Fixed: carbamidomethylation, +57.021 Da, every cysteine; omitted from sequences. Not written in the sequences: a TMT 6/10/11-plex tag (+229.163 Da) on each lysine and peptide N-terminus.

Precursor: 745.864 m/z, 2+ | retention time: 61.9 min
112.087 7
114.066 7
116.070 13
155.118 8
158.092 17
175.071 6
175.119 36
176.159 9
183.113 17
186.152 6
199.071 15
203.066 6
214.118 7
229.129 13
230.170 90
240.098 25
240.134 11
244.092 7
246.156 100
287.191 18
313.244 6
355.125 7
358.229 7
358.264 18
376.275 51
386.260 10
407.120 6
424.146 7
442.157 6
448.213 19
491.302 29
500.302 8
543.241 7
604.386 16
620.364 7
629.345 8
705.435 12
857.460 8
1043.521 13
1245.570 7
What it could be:
1. GVNEDLADSDAR: very high
Modified residues: only the fixed ones | Elemental formula: C57[13C]4H100N17[15N]O25 | Share of listed intensity explained: 59% | Protein: Annexin A1 (ANXA1, P04083) | Protein positions: 193-204 | Neutral mass: 1489.713 Da | Stretches of unproven order: D5-L6, A7-D8, S9-D10
Matched peaks: y2 at 246.16; intact tag at 230.17; y1 at 175.12; y4 at 448.21; a2 at 358.26; b1 at 287.19; y1-NH3 at 158.09; b8 at 1043.52; y2-NH3 at 229.13; b2 at 386.26; b6 at 857.46; b3 at 500.30; b4 at 629.35; b10 at 1245.57; int VN at 214.12; immonium R-NH3 at 112.09; int NE at 244.09; int DS-CO at 175.07; int DS at 203.07

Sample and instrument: Species sampled: Homo sapiens. Cell lysates digested, labelled with tandem mass tags, phosphopeptides enriched by immobilized metal affinity chromatography (stepwise elution fractions); LC-MS/MS on a Q Exactive with MS2-based TMT quantitation. Sample details: strain: MIA PaCa-2; material: cells. The peptides result from digestion with trypsin. Acquired on Q Exactive.